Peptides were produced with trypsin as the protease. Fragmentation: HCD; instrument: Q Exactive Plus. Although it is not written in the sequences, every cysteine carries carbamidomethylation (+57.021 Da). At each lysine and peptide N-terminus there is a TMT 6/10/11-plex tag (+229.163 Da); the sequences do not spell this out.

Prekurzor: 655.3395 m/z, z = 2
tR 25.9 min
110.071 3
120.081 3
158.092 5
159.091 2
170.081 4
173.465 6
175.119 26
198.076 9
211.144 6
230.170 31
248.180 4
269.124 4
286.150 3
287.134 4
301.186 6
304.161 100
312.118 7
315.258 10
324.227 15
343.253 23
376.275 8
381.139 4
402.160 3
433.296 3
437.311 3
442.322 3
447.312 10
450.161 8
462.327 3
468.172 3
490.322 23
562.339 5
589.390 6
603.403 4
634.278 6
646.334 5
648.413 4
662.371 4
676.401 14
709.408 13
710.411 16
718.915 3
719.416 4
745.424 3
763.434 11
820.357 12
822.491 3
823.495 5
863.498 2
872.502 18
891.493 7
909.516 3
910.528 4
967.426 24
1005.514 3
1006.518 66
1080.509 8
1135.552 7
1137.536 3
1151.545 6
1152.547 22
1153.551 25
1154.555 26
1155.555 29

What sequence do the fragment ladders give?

The precursor ion at m/z 655.3395 carries charge 2+, so its neutral mass is 1308.664 Da.

y series from the C-terminal end, starting value H2O + H+ (19.018):
y1 175.119: +156.101 = R
y2 304.161: +129.042 = E
y? 634.278: +330.117 = a stretch of undetermined residues
y? 820.357: +186.079 = W
y? 967.426: +147.069 = F
Step from the final y ion to the whole peptide (MH+): 342.25 = L/I with the terminal +229.16

b series from the N-terminal end, starting value H+ (1.007):
b1 343.253: +342.246 = L/I with the terminal +229.16
b2 490.322: +147.069 = F
b3 676.401: +186.079 = W
b4 763.434: +87.033 = S
b5 891.493: +128.059 = Q
b6 1006.518: +115.025 = D
b7 1135.552: +129.034 = E
Interval from the last b ion to the full peptide (MH+ less H2O): 156.11 = R

The matched peptide reads LFWSQDER and has a calculated mass of 1308.667 Da. The steps do not tell L from I, so the letters chosen there are not shown by the ladders.

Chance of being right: 0.99
Fragment matches: {"imm. F": 120.081, "y(1)-NH3": 158.092, "imm. W": 159.091, "y(1)": 175.119, "intact tag": 230.170, "y(2)-H2O": 286.150, "y(2)-NH3": 287.134, "y(2)": 304.161, "a(1)": 315.258, "b(1)": 343.253, "y(3)-NH3": 402.160, "a(2)": 462.327, "b(2)": 490.322, "y(5)": 634.278, "p-H2O^2": 646.334, "b(3)": 676.401, "b(4)-H2O": 745.424, "b(4)": 763.434, "y(6)": 820.357, "a(5)": 863.498, "b(5)": 891.493, "y(7)": 967.426, "b(6)": 1006.518, "b(7)": 1135.552}